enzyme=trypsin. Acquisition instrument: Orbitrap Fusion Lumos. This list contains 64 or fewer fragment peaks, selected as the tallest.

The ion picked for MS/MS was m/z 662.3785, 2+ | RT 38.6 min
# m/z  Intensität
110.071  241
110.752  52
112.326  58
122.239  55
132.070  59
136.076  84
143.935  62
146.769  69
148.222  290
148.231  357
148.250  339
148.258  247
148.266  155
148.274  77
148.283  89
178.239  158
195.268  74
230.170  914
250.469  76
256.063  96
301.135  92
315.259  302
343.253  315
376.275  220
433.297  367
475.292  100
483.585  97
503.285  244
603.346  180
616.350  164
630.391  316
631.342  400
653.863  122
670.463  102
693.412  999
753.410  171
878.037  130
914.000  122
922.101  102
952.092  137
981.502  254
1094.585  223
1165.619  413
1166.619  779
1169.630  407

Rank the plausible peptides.
(tmt)-LC(cam)QPYGK(tmt)
Chance of being right: 0.95

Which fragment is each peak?
* 136.076 = imm(Y)
* 230.170 = cleaved tag
* 315.259 = a1
* 343.253 = b1
* 376.275 = y1
* 433.297 = y2
* 475.292 = a2
* 503.285 = b2
* 603.346 = a3
* 631.342 = b3
* 653.863 = parent-NH3(2+)
* 693.412 = y4
* 981.502 = y6

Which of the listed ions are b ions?
b1, b2 and b3.

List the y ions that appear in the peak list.
y1, y2, y4 and y6.

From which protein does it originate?
RRM domain-containing protein (RBMS3, A0ABI7XAV0), residues 229 to 235 (shared; other genes: 1).